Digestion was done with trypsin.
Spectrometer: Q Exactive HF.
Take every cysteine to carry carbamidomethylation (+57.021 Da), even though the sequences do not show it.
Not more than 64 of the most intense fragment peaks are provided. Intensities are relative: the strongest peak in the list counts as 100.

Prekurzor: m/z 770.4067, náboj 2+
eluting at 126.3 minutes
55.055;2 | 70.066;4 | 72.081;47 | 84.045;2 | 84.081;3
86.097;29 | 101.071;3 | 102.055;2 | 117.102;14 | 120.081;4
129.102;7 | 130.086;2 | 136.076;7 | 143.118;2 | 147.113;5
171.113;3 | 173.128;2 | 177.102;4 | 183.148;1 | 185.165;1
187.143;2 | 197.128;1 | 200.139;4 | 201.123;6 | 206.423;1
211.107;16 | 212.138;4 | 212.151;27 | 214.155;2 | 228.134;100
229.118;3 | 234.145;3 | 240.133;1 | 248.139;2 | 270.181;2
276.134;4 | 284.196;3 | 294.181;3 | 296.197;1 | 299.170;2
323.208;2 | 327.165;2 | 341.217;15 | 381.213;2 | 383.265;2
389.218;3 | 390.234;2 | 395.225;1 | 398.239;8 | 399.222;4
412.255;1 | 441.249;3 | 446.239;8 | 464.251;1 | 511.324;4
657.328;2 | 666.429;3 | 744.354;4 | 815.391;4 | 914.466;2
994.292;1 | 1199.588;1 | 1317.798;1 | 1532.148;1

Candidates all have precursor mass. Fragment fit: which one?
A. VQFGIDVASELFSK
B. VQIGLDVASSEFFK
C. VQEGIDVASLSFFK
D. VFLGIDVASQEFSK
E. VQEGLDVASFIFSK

Chosen: B (VQIGLDVASSEFFK). Tally of matched b and y ions: 4 for A, 12 for B, 4 for C, 3 for D and 4 for E.

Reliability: 99%
Matched peaks:
ion	m/z
Imm-V	72.081
Imm-E-H2O	84.045
Imm-K-NH3	84.081
Imm-L/I	86.097
Imm-Q	101.071
Imm-E	102.055
Imm-F	120.081
y1-H2O	129.102
y1-NH3	130.086
internal IG-CO	143.118
y1	147.113
internal IG	171.113
a2	200.139
internal LD-CO	201.123
b2-NH3	211.107
b2	228.134
internal LD	229.118
internal IGL	284.196
y2	294.181
internal QIG	299.170
b3-H2O	323.208
b3	341.217
b4-NH3	381.213
b4	398.239
internal IGLD	399.222
internal QIGL	412.255
y3	441.249
b5	511.324
y5	657.328
y6	744.354
y7	815.391
y8	914.466
y11	1199.588